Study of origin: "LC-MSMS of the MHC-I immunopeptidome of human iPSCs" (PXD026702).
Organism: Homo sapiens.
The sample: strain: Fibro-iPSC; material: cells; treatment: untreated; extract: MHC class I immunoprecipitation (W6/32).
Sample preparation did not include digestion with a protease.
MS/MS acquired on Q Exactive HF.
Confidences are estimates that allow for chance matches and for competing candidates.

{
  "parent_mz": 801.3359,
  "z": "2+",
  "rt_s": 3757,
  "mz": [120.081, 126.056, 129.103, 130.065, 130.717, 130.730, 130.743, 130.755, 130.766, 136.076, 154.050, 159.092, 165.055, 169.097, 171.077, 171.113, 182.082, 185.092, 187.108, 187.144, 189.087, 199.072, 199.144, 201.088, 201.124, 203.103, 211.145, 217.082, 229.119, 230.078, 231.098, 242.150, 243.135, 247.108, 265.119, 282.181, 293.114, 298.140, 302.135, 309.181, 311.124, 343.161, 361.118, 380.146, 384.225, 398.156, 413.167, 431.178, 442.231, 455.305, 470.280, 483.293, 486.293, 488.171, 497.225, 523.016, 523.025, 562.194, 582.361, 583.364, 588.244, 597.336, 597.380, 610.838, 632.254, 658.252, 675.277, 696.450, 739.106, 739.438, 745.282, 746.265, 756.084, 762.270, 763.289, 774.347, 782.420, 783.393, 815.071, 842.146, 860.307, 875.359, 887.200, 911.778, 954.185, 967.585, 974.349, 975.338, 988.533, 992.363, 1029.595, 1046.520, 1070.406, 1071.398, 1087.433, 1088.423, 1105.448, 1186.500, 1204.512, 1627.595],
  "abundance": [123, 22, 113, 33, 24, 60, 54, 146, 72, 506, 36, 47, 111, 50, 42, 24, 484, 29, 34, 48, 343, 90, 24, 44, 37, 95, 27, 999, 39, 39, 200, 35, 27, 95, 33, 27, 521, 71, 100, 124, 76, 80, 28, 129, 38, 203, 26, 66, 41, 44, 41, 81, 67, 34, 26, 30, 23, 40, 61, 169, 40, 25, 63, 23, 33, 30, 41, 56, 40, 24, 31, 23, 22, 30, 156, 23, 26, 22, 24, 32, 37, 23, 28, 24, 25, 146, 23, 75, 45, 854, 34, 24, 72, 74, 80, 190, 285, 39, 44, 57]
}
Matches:
#1 TEAESNMNDLVSEY (confidence 99%)
Modifications: none; Matched intensity: 66%; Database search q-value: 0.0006; Stretches of unproven order: T1-E2, S5-N6, N8-D9
Peak labels: Y immonium (136.076); int. VS-H2O (169.097); y1 (182.082); int. VS (187.108); int. ES-CO (189.087); int. ES-H2O (199.072); int. EA (201.088); int. DL-CO (201.124); a2 (203.103); int. ES (217.082); int. DL (229.119); int. ND (230.078); b2 (231.098); y2-H2O (293.114); b3 (302.135); y2 (311.124); int. NDL (343.161); int. MND (361.118); y3-H2O (380.146); y3 (398.156); b4-H2O (413.167); b4 (431.178); int. NDLV (442.231); y4 (497.225); b6 (632.254); b7-H2O (745.282); b7-NH3 (746.265); b7 (763.289); b8-NH3 (860.307); b9-H2O (974.349); b9-NH3 (975.338); b9 (992.363); b10-H2O (1087.433); b10-NH3 (1088.423); b10 (1105.448); b11-H2O (1186.500); b11 (1204.512)